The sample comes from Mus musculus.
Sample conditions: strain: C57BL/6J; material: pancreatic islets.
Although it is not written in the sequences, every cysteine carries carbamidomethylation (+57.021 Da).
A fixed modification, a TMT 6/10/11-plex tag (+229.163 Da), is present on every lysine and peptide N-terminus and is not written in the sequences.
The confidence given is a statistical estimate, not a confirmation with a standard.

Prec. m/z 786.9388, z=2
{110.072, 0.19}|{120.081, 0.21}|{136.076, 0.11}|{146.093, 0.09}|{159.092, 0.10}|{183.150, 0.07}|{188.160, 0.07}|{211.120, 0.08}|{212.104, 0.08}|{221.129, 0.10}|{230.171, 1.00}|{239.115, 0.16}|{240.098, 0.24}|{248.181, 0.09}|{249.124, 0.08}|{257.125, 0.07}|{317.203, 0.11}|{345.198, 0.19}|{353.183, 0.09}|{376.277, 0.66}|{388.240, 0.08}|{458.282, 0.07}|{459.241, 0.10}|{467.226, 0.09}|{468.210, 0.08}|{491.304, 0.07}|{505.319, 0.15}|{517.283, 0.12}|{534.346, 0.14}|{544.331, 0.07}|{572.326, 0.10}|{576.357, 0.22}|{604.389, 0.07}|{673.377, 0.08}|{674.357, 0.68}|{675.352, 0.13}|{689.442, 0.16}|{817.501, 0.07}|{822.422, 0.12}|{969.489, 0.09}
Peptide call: SAEGTFFIN[Deamidated]K (almost certain)
Formula: C67[13C]8H115N13[15N]2O21
Theoretical neutral mass: 1571.8601 Da
Bonds covered: 8 of 9
Species: Mus musculus
Precursor neutral mass: 1571.863 Da
Order not shown by the fragments: G4-T5
Assigned peaks:
{110.072, 0.19} <n/a>|{120.081, 0.21} <imm(F)>|{136.076, 0.11} <n/a>|{146.093, 0.09} <n/a>|{159.092, 0.10} <n/a>|{183.150, 0.07} <n/a>|{188.160, 0.07} <n/a>|{211.120, 0.08} <n/a>|{212.104, 0.08} <n/a>|{221.129, 0.10} <n/a>|{230.171, 1.00} <intact tag>|{239.115, 0.16} <n/a>|{240.098, 0.24} <n/a>|{248.181, 0.09} <n/a>|{249.124, 0.08} <n/a>|{257.125, 0.07} <n/a>|{317.203, 0.11} <b_1>|{345.198, 0.19} <n/a>|{353.183, 0.09} <n/a>|{376.277, 0.66} <y_1>|{388.240, 0.08} <b_2>|{458.282, 0.07} <n/a>|{459.241, 0.10} <n/a>|{467.226, 0.09} <n/a>|{468.210, 0.08} <n/a>|{491.304, 0.07} <y_2>|{505.319, 0.15} <n/a>|{517.283, 0.12} <b_3>|{534.346, 0.14} <n/a>|{544.331, 0.07} <n/a>|{572.326, 0.10} <n/a>|{576.357, 0.22} <n/a>|{604.389, 0.07} <y_3>|{673.377, 0.08} <n/a>|{674.357, 0.68} <n/a>|{675.352, 0.13} <b_5>|{689.442, 0.16} <n/a>|{817.501, 0.07} <n/a>|{822.422, 0.12} <b_6>|{969.489, 0.09} <b_7>